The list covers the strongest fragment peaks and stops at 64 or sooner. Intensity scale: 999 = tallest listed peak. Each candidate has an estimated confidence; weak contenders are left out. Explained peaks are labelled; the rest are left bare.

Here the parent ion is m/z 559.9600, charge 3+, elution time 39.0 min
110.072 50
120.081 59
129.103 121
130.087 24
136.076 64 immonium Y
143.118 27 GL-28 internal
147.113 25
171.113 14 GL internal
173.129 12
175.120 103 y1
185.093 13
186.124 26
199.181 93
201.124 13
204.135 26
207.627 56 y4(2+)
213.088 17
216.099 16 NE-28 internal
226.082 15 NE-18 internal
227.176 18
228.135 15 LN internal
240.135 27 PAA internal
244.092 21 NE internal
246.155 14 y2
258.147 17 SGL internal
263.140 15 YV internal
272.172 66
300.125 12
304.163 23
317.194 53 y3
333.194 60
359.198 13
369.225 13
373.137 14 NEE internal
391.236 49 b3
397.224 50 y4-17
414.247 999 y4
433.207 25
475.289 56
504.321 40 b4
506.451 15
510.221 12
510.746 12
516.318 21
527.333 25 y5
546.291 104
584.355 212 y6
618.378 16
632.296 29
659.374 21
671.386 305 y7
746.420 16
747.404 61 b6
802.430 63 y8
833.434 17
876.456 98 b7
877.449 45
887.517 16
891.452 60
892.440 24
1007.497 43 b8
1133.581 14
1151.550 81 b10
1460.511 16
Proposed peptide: KYVLNEEMSGLPAAR (99%)
Intensity explained: 67%
Protein match: Fatty acyl-CoA reductase 1 (FAR1, Q8WVX9)
Protein positions: 443-457
Species: Homo sapiens
Residues the ladder does not order: K1-V3, N5-E6

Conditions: The sample material stems from Homo sapiens. Digestion: trypsin. Peptides were fragmented with HCD.